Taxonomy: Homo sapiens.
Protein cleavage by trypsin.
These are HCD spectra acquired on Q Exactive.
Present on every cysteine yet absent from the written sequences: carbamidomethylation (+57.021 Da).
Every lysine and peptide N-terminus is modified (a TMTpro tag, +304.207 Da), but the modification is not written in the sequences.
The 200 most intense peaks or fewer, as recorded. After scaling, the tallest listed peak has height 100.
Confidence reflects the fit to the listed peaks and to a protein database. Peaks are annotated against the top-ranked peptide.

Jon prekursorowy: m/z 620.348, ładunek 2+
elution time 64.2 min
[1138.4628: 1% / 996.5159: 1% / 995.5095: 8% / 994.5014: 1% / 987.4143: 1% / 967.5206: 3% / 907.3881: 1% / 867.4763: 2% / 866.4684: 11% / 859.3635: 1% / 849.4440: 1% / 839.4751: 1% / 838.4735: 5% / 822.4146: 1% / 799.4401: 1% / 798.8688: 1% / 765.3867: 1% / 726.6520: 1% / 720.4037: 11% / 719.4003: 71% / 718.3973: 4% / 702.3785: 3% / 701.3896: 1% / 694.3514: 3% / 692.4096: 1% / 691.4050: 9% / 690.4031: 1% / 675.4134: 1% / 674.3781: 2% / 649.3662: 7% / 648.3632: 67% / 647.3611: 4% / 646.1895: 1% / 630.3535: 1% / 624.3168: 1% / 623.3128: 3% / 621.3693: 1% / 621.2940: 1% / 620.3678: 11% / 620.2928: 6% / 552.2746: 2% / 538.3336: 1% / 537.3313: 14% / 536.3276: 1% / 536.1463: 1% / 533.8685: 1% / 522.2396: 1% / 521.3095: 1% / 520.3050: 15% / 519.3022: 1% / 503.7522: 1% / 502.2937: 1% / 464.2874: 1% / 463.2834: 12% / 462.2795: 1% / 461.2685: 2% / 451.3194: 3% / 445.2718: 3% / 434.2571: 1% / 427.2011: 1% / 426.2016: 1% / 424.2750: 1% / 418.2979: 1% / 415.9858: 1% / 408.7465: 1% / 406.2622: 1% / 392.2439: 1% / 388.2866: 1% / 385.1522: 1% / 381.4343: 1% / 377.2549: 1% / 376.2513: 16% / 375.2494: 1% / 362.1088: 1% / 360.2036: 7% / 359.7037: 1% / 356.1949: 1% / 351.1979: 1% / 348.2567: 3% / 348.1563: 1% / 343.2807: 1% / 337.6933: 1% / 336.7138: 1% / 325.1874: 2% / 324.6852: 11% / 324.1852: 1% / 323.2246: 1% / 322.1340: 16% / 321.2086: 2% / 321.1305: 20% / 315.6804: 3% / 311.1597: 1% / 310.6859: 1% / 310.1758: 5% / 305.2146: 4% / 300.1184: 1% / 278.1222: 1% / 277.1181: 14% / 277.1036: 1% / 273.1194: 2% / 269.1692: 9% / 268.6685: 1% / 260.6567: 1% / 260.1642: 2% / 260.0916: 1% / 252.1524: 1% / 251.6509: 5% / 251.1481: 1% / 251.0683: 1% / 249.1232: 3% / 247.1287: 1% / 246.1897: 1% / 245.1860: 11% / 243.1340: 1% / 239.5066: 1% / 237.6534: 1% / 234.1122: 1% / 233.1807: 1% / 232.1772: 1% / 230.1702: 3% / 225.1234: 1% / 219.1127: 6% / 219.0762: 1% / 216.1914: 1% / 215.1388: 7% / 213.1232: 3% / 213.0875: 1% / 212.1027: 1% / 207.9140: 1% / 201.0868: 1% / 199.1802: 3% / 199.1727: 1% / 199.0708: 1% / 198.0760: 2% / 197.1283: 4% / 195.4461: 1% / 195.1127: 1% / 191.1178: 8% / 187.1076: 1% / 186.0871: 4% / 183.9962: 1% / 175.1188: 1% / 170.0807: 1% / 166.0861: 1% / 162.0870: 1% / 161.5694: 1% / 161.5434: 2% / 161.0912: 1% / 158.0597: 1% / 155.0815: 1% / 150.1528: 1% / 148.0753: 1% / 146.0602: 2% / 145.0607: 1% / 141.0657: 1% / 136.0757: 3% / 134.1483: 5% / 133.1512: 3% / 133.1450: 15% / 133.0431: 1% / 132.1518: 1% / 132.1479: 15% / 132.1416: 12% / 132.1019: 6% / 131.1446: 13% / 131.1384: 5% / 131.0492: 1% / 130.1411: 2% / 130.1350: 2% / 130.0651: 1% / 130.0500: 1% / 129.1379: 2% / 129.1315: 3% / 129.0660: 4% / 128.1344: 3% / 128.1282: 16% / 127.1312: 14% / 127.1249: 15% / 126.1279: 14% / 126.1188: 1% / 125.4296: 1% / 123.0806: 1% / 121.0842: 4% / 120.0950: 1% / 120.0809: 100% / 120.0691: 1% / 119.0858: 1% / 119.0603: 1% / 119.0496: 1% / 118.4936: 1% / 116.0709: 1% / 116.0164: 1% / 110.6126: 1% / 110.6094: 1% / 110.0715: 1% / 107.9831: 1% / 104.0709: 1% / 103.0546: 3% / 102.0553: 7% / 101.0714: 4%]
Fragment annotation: y2 = 245.1860 | b1 = 376.2513 | b2 = 463.2834 | b3 = 520.3050 | b4 = 648.3632 | b5 = 719.4003 | b6 = 866.4684 | b7 = 995.5095 | b2-H2O = 445.2718 | b3-H2O = 502.2937 | b4-H2O = 630.3535 | b5-H2O = 701.3896 | b5-NH3 = 702.3785 | b6-NH3 = 849.4440 | a1 = 348.2567 | a4 = 620.3678 | a5 = 691.4050 | a6 = 838.4735 | a7 = 967.5206 | int SG = 145.0607 | int GQ = 186.0871 | int AF-CO = 191.1178 | int EL-CO = 215.1388 | int AF = 219.1127 | int EL-H2O = 225.1234 | int EL = 243.1340 | int FE-CO = 249.1232 | int SGQ = 273.1194 | int FE = 277.1181 | int AFE = 348.1563 | Imm-Q = 101.0714 | Imm-E = 102.0553 | Imm-F = 120.0809 | tag ion = 305.2146 | reporter ion = 126.1188 | reporter ion = 126.1279 | reporter ion = 127.1249 | reporter ion = 127.1312 | reporter ion = 128.1282 | reporter ion = 128.1344 | reporter ion = 129.1315 | reporter ion = 129.1379 | reporter ion = 130.1350 | reporter ion = 130.1411 | reporter ion = 131.1384 | reporter ion = 131.1446 | reporter ion = 132.1416 | reporter ion = 132.1479 | reporter ion = 132.1518 | reporter ion = 133.1450 | reporter ion = 133.1512 | reporter ion = 134.1483 | Imm-F M+1 = 121.0842 | y2 M+1 = 246.1897 | int FE M+1 = 278.1222 | b1 M+1 = 377.2549 | b2 M+1 = 464.2874 | b3 M+1 = 521.3095 | a4 M+1 = 621.3693 | b4 M+1 = 649.3662 | a5 M+1 = 692.4096 | b5 M+1 = 720.4037 | a6 M+1 = 839.4751 | b6 M+1 = 867.4763 | b7 M+1 = 996.5159
Putative IDs:
  ASGQAFELI, 0.99
PTMs: only the fixed ones; Calculated monoisotopic mass: 1238.6831 Da; Bonds covered: 7 of 8; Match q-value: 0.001; Residues whose order the peaks leave open: none